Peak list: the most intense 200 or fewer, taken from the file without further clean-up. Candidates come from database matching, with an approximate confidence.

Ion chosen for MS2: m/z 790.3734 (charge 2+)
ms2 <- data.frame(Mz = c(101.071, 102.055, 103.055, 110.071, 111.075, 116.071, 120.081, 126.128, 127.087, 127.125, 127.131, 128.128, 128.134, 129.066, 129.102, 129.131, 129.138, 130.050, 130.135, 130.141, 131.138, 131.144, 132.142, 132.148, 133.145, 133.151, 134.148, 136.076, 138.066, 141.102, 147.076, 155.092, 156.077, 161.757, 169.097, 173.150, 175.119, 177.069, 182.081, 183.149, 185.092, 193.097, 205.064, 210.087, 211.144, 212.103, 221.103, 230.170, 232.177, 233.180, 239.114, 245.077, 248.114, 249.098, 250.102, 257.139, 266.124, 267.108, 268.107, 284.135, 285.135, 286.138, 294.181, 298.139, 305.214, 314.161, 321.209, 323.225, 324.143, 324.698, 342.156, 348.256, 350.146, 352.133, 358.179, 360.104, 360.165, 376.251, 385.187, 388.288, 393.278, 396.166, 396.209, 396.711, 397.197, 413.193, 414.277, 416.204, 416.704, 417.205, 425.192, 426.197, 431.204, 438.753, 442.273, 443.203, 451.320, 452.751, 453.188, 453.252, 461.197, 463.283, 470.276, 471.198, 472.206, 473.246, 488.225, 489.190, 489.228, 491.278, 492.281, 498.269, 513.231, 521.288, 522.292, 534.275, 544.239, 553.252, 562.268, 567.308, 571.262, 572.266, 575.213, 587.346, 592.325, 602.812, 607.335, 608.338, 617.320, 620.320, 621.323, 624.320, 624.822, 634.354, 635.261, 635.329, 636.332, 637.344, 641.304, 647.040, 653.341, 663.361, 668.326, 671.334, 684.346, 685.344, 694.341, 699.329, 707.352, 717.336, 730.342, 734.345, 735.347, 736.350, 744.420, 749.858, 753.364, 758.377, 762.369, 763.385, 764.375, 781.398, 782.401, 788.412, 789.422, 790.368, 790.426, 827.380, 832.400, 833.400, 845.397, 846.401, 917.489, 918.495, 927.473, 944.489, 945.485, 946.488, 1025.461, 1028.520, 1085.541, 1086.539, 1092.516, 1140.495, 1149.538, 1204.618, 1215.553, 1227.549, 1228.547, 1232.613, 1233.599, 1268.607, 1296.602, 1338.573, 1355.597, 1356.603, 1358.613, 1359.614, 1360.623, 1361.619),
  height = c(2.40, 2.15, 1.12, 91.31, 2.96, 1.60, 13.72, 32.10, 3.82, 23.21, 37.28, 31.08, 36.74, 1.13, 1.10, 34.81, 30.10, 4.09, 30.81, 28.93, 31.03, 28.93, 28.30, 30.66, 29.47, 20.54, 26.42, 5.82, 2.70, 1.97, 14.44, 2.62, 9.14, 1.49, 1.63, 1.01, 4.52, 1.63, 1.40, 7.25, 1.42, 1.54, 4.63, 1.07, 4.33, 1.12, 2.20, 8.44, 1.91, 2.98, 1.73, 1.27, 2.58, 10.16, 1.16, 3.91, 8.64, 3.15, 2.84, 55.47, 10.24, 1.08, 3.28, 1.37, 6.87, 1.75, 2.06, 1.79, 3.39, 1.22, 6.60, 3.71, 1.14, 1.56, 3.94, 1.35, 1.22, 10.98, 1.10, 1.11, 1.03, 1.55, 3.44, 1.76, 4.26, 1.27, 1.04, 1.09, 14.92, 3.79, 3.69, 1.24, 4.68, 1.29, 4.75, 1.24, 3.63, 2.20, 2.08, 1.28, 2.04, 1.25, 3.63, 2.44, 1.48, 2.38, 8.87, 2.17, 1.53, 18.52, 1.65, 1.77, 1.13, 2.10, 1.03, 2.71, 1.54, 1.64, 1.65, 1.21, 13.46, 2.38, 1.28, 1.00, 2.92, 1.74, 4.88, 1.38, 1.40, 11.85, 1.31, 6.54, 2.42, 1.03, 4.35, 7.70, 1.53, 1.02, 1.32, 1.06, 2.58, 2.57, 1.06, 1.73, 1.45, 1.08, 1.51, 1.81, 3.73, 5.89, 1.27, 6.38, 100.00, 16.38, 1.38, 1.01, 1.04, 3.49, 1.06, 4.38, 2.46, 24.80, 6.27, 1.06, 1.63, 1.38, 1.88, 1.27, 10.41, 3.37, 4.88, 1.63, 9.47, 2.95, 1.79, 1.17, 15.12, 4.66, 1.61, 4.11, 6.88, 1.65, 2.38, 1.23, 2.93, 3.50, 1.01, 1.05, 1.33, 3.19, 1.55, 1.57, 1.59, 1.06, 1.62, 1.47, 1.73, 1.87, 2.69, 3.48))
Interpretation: [TMTpro]-ADEDPIM[Oxidation]GFHQ
Probability correct: 99%
Modifications: a TMTpro tag on the N-terminus and oxidation on M7 | Molecular formula: C62[13C]7H103N15[15N]2O23S | Calculated mass: 1578.7309 Da | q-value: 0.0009 | Protein match: Nuclear transport factor 2 (NUTF2, P61970) | Location: 91-101 | Taxon: Homo sapiens | Neutral mass: 1578.732 Da | Termini: one end was not made by the enzyme
Explained peaks: 101.071 is Imm-Q | 102.055 is Imm-E | 110.071 is Imm-H | 111.075 is Imm-H 13C | 120.081 is Imm-F | 126.128 is reporter ion | 127.125 is reporter ion | 127.131 is reporter ion | 128.128 is reporter ion | 128.134 is reporter ion | 129.066 is y1-H2O | 129.131 is reporter ion | 129.138 is reporter ion | 130.135 is reporter ion | 130.141 is reporter ion | 131.138 is reporter ion | 131.144 is reporter ion | 132.142 is reporter ion | 132.148 is reporter ion | 133.145 is reporter ion | 133.151 is reporter ion | 134.148 is reporter ion | 147.076 is y1 | 177.069 is internal M[Oxidation]G-CO | 183.149 is internal PI-CO | 205.064 is internal M[Oxidation]G | 211.144 is internal PI | 245.077 is internal DE | 257.139 is internal FH-CO | 266.124 is y2-H2O | 267.108 is y2-NH3 | 284.135 is y2 | 285.135 is internal FH | 286.138 is internal FH 13C | 305.214 is tag ion | 342.156 is internal GFH | 348.256 is a1 | 352.133 is internal M[Oxidation]GF | 358.179 is internal PIM[Oxidation] | 360.104 is internal DED | 376.251 is b1 | 413.193 is y3-H2O | 431.204 is y3 | 463.283 is a2 | 471.198 is y4-NH3 | 472.206 is y4-NH3 13C | 488.225 is y4 | 489.190 is internal M[Oxidation]GFH | 489.228 is y4 13C | 491.278 is b2 | 492.281 is b2 13C | 562.268 is internal PIM[Oxidation]GF | 571.262 is y5-CH4SO | 572.266 is y5-CH4SO 13C | 592.325 is a3 | 620.320 is b3 | 621.323 is b3 13C | 635.261 is y5 | 684.346 is y6-CH4SO | 685.344 is y6-CH4SO 13C | 699.329 is internal PIM[Oxidation]GFH | 707.352 is a4 | 717.336 is b10²⁺ | 735.347 is b4 | 736.350 is b4 13C | 758.377 is precursor-CH4SO²⁺ | 781.398 is y7-CH4SO | 782.401 is y7-CH4SO 13C | 790.368 is precursor²⁺ | 832.400 is b5 | 833.400 is b5 13C | 845.397 is y7 | 846.401 is y7 13C | 917.489 is a6 | 918.495 is a6 13C | 927.473 is b6-H2O | 945.485 is b6 | 946.488 is b6 13C | 1025.461 is y9-CH4SO | 1028.520 is b7-CH4SO | 1085.541 is b8-CH4SO | 1086.539 is b8-CH4SO 13C | 1092.516 is b7 | 1140.495 is y10-CH4SO | 1149.538 is b8 | 1232.613 is b9-CH4SO | 1268.607 is a9 | 1296.602 is b9

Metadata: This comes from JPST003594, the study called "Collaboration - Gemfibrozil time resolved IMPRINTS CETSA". The sample was prepared from Homo sapiens. The sample: strain: PC3; fraction: 18. Digestion of the proteins employed trypsin. Fragmentation by HCD; spectra measured on Q Exactive.